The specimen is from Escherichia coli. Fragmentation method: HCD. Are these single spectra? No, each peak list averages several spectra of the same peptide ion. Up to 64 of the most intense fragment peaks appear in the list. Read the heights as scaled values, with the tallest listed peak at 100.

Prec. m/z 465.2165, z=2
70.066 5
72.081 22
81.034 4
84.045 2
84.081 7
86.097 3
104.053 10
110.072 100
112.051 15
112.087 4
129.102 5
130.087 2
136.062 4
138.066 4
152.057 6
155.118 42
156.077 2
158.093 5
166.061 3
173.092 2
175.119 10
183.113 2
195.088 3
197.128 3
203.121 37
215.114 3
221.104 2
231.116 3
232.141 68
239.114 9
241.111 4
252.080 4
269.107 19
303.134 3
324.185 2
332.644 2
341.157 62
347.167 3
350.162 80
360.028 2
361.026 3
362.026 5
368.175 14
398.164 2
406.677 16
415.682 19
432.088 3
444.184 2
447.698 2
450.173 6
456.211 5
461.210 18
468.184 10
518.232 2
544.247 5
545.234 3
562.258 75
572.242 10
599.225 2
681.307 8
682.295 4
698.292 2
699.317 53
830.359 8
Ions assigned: 175.119 -> y(1), 232.141 -> y(2), 347.167 -> y(3), 461.210 -> y(4), 562.258 -> y(5), 699.317 -> y(6), 350.162 -> y(6)^2+, 830.359 -> y(7), 415.682 -> y(7)^2+, 231.116 -> b(2), 368.175 -> b(3), 698.292 -> b(6), 158.093 -> y(1)-NH3, 215.114 -> y(2)-NH3, 444.184 -> y(4)-NH3, 544.247 -> y(5)-H2O, 545.234 -> y(5)-NH3, 681.307 -> y(6)-H2O, 682.295 -> y(6)-NH3, 341.157 -> y(6)-H2O^2+, 406.677 -> y(7)-H2O^2+, 203.121 -> a(2), 456.211 -> precursor-H2O^2+, 221.104 -> int HT-H2O, 239.114 -> int HT, 241.111 -> int MH-CO, 269.107 -> int MH, 468.184 -> int HTND, 72.081 -> V immonium, 104.053 -> M immonium, 110.072 -> H immonium, 112.087 -> R-NH3 immonium
Top candidate: VMHTNDGR (firm, 99%)
Modifications: none; Molecular formula: C36H60N14O13S; Calculated mass: 928.4185 Da; Protein's organism: Escherichia coli; Residues the ladder does not order: none